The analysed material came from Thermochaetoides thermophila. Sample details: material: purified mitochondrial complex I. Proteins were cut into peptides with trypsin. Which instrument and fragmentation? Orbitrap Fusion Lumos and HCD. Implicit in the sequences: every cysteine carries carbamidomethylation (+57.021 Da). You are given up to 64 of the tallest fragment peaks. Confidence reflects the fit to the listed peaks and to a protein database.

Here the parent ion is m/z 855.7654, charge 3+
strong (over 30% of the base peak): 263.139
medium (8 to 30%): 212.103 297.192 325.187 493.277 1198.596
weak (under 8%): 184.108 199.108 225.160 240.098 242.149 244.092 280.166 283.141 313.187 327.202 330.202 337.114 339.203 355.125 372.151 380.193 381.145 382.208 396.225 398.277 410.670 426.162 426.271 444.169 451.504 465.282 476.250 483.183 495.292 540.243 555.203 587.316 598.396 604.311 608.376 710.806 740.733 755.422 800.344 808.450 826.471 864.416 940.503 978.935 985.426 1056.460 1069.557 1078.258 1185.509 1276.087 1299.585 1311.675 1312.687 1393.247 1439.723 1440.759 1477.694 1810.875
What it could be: {"VGVGISIEAGGEELQDQQPAPNIPF": "high"}
Modified residues: none; Monoisotopic mass: 2564.2758 Da; Precursor mass error: -0.6 ppm; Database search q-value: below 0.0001; Protein's organism: Chaetomium thermophilum
Fragment annotation: 263.139 y2 | 587.316 y5 | 313.187 b4 | 426.271 b5 | 755.422 b8 | 826.471 b9 | 940.503 b11 | 1069.557 b12 | 1198.596 b13 | 1311.675 b14 | 1439.723 b15 | 1810.875 b18 | 495.292 b6-18 | 608.376 b7-18 | 808.450 b9-18 | 398.277 a5 | 184.108 internal PN-28 | 212.103 internal PN | 242.149 internal LQ | 244.092 internal QD | 283.141 internal APN | 325.187 internal PNI | 327.202 internal GVGI | 372.151 internal QDQ | 380.193 internal PAPN | 396.225 internal APNI | 493.277 internal PAPNI | 1312.687 b14+i